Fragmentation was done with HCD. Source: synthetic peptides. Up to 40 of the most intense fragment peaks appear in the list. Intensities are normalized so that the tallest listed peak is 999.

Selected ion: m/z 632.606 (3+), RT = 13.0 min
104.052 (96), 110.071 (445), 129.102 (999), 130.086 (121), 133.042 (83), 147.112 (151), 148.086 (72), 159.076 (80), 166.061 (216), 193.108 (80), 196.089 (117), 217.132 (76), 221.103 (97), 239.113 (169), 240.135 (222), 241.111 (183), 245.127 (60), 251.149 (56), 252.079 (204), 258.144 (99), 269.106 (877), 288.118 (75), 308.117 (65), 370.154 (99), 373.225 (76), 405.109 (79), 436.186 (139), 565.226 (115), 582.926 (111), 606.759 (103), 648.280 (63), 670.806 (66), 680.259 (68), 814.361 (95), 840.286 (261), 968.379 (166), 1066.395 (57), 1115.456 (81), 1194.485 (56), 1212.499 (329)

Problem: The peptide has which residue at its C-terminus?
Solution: Lysine (K).

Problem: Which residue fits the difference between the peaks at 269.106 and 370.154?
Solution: The distance between the peaks is 101.048, which fits the residue mass of threonine (T), 101.048.

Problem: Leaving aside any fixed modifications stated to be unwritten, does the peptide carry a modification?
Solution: Yes. On the peptide: carbamidomethylation on C10 and carbamidomethylation on C13.

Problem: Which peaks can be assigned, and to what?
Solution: 147.112 is y1+ +K; 436.186 is y3+ +C[+57.0215]E; 565.226 is y4+ +E; 680.259 is y5+ +D; 840.286 is y6+ +C[+57.0215]; 968.379 is y7+ +K; 1115.456 is y8+ +F; 1212.499 is y9+ +P; 606.759 is y9++; 670.806 is y10++ +K; 814.361 is y13++ +TGE; 269.106 is b2+ +MH; 370.154 is b3+ +T; 129.102 is y1-H2O+; 130.086 is y1-NH3+; 258.144 is y2-H2O+; 1194.485 is y9-H2O+; 241.111 is a2+; 159.076 is int TG; 217.132 is int PF-CO; 221.103 is int HT-H2O; 239.113 is int HT; 245.127 is int PF; 288.118 is int TGE; 373.225 is int KPF; 405.109 is int C[+57.0215]DE; 648.280 is int PFKC[+57.0215]D; 104.052 is Imm-M; 110.071 is Imm-H; 133.042 is Imm-C(cam)

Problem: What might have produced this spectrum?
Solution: MHTGEKPFKC[+57.0215]DEC[+57.0215]EK - 0.99